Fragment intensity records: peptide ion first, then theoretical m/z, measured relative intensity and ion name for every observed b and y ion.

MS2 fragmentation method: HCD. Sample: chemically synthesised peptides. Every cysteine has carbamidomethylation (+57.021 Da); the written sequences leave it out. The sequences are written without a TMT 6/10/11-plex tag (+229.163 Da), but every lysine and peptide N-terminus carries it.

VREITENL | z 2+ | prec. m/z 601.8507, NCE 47
614.382|100 [b3]
479.282|61 [b6++]
414.761|44 [b5++]
132.102|33 [y1]
364.237|22 [b4++]
957.557|22 [b6]
727.466|19 [b4]
828.514|19 [b5]
485.340|14 [b2]
246.145|11 [y2]
536.303|11 [b7++]
1071.600|6 [b7]

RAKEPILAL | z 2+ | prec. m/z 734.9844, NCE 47
520.834|100 [b5++]
472.308|89 [b4++]
386.271|57 [b1]
577.377|55 [b6++]
457.308|39 [b2]
132.102|21 [y1]
429.307|20 [y4]
203.139|18 [y2]
633.919|14 [b7++]
943.609|12 [b4]
1083.698|11 [y8]
1153.746|11 [b6]
506.834|10 [y7++]
669.437|9 [b8++]
1040.662|8 [b5]
655.403|5 [y6]

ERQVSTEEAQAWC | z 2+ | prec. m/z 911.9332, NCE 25
729.873|100 [b11++]
822.913|59 [b12++]
694.354|41 [b10++]
365.128|30 [y2]
179.048|16 [y1]
1458.739|9 [b11]
436.165|8 [y3]
594.807|8 [b8++]
630.325|5 [b9++]
1387.702|5 [b10]
742.441|4 [b4]
1059.563|4 [b7]
1188.606|4 [b8]
1259.643|4 [b9]
359.213|3 [b1]
564.224|3 [y4]
930.521|3 [b6]
515.314|2 [b2]
530.285|2 [b7++]
635.261|2 [y5]
829.473|2 [b5]
643.372|1 [b3]

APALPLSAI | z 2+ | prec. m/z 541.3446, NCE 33
582.381|100 [b4]
469.297|12 [b3]
792.518|10 [b6]
203.139|6 [y2]
132.102|5 [y1]
301.207|5 [b1]
879.550|5 [b7]
500.308|4 [y5]
290.171|3 [y3]
950.587|2 [b8]
679.434|1 [b5]

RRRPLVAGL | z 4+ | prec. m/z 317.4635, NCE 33
303.542|100 [b5+++]
360.243|81 [b7+++]
336.564|76 [b6+++]
379.251|52 [b8+++]
454.809|45 [b5++]
504.343|42 [b6++]
132.102|37 [y1]
398.267|18 [b4++]
265.847|16 [b4+++]
539.862|10 [b7++]
189.123|9 [y2]
349.740|9 [b3++]
193.639|5 [b1++]
386.271|5 [b1]
271.690|3 [b2++]
233.496|2 [b3+++]

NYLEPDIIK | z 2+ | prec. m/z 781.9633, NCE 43
344.213|100 [b1]
507.276|70 [b2]
376.276|60 [y1]
620.361|33 [b3]
749.403|26 [b4]
602.444|23 [y3]
489.360|22 [y2]
814.524|19 [y5]
961.483|13 [b6]
717.471|3 [y4]
1074.567|1 [b7]

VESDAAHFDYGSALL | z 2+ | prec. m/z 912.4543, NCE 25
790.365|100 [b13++]
846.907|95 [b14++]
754.846|50 [b12++]
601.288|45 [b9++]
711.330|39 [b11++]
682.820|38 [b10++]
802.414|17 [b6]
470.240|16 [b7++]
939.473|15 [b7]
543.775|12 [b8++]
660.340|9 [b4]
1201.569|7 [b9]
623.340|5 [y6]
731.377|5 [b5]
1086.542|5 [b8]
458.281|3 [b2]
885.435|3 [y8]
1022.494|3 [y9]
245.186|2 [y2]
329.239|2 [b1]
738.367|2 [y7]
1164.568|2 [y11]

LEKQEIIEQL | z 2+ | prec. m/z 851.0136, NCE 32
721.437|100 [b8++]
785.466|82 [b9++]
656.916|74 [b7++]
600.374|73 [b6++]
543.832|52 [b5++]
1199.740|10 [b6]
260.160|9 [y2]
1086.656|7 [b5]
1312.824|7 [b7]
343.254|6 [b1]
472.297|6 [b2]
1441.867|6 [b8]
389.203|3 [y3]
829.555|2 [b3]
957.613|2 [b4]
1229.730|2 [y8]
1358.773|2 [y9]
132.102|1 [y1]
502.287|1 [y4]
615.371|1 [y5]

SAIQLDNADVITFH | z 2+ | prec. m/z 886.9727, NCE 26
156.077|100 [y1]
404.193|62 [y3]
303.145|55 [y2]
1157.600|45 [b9]
1369.752|38 [b11]
1256.668|34 [b10]
857.493|29 [b6]
517.277|22 [y4]
629.382|22 [b4]
501.323|19 [b3]
742.466|19 [b5]
1470.800|19 [b12]
616.345|18 [y5]
1617.869|14 [b13]
916.452|10 [y8]
1042.573|10 [b8]
971.536|8 [b7]
388.239|7 [b2]
317.202|6 [b1]
1031.479|5 [y9]
731.372|4 [y6]
1272.622|4 [y11]
1144.563|3 [y10]
802.409|2 [y7]
1456.743|2 [y13]

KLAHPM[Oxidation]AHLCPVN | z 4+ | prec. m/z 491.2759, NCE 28
545.307|100 [b10+++]
454.808|25 [b4++]
491.964|25 [b9+++]
133.061|24 [y1]
454.269|23 [b8+++]
610.681|9 [b12+++]
329.182|6 [y3]
680.900|6 [b8++]
737.442|4 [b9++]
386.278|3 [b3++]
577.658|3 [b11+++]
817.457|3 [b10++]
612.370|2 [b7++]
408.583|1 [b7+++]

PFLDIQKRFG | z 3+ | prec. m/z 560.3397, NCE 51
702.402|100 [b4]
474.291|82 [b2]
587.375|22 [b3]
379.209|14 [y3]
977.609|9 [y6]
489.308|7 [y6++]
943.545|7 [b6]
223.108|6 [y2]
815.486|5 [b5]
1092.636|5 [y7]
1205.720|4 [y8]